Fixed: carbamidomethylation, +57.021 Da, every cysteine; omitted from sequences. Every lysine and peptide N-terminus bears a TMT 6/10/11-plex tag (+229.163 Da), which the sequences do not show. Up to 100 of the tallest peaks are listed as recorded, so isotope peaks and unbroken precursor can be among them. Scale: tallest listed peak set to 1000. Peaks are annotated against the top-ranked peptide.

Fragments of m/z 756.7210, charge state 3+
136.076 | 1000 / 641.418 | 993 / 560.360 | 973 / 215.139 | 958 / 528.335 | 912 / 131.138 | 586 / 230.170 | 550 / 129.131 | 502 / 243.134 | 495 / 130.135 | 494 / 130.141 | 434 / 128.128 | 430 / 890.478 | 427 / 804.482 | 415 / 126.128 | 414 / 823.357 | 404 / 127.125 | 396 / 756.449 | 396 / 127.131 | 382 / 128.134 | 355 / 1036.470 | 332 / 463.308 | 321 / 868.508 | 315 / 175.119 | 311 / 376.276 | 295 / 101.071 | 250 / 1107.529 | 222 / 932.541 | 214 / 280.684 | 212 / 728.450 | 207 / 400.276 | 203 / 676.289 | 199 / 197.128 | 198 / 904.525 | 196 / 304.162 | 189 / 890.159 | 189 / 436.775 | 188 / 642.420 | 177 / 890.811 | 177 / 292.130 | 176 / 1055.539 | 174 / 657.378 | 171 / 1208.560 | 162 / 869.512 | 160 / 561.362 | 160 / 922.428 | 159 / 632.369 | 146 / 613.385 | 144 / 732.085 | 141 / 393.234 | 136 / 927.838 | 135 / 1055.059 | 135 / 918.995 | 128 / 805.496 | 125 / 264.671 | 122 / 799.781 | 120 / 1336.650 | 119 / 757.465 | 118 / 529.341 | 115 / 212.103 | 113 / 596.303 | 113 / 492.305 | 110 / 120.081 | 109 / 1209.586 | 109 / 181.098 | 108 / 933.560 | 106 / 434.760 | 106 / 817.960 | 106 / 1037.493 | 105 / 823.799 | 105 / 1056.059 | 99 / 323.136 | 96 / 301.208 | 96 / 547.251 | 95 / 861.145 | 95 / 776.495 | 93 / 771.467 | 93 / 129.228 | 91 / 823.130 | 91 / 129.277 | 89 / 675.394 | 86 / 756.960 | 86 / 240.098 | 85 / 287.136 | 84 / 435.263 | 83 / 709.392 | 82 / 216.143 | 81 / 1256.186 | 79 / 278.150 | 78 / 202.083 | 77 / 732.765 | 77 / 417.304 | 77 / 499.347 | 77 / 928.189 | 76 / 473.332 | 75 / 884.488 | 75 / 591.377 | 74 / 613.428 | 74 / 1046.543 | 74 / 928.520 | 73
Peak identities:
  175.119 y1
  304.162 y2
  547.251 y4
  676.289 y5
  823.357 y6
  922.428 y7
  1036.470 y8
  1208.560 y10
  301.208 b1
  400.276 b2
  528.335 b3
  641.418 b4
  804.482 b5
  932.541 b6
  287.136 y2-NH3
  613.428 a4
  101.071 Q immonium
  120.081 F immonium
  136.076 Y immonium
  230.170 intact tag
  126.128 reporter
  127.125 reporter
  127.131 reporter
  128.128 reporter
  128.134 reporter
  129.131 reporter
  130.135 reporter
  130.141 reporter
  131.138 reporter
  529.341 b3 M+1
  642.420 b4 M+1
Peptide: AVQLYQQTANVFENEER
Confidence in the match: secure
Formula: C96[13C]4H155N26[15N]O33
Calculated monoisotopic mass: 2267.1385 Da
Mass error: +1.2 ppm
Cleavages seen: 14 of 16
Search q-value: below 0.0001
Observed mass: 2267.141 Da
Residues the ladder does not order: T8-A9, N14-E15

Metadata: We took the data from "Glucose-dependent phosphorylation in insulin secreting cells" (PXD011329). This one is from Rattus norvegicus. The sample: strain: INS-1E; material: cell lysate; medium: Krebs-Ringer bicarbonate HEPES buffer; multiplexed conditions: high glucose 16.7 mM and low glucose 2.5 mM at 5, 30 and 60 min. Digestion protease: trypsin. Instrument of acquisition: LTQ Orbitrap Elite.